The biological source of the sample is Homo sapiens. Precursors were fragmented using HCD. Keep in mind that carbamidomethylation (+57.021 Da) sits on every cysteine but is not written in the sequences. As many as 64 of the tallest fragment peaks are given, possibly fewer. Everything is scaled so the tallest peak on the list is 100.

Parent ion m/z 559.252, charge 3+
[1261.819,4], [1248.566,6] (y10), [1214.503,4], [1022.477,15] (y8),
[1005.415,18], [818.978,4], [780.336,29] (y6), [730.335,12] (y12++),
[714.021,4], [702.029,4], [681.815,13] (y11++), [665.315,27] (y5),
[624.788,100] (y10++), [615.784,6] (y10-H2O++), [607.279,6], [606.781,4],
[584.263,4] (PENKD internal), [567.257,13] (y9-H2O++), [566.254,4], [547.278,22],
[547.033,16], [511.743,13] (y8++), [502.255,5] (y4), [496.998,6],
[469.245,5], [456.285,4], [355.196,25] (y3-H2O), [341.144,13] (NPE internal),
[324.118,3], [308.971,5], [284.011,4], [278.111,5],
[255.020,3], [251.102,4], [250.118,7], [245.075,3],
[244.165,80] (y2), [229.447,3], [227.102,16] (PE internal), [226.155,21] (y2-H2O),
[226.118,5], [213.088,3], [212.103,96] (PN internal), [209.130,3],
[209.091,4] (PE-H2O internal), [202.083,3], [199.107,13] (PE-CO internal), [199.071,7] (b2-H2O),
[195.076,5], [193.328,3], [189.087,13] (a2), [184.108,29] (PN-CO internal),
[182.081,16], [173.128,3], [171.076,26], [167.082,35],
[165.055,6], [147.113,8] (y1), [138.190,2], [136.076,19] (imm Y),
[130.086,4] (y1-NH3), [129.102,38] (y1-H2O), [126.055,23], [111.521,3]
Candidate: ESPNPENKDYEEPK
Conf.: very high, 99%
Modified residues: none
Organism: Homo sapiens
Observed mass: 1674.734 Da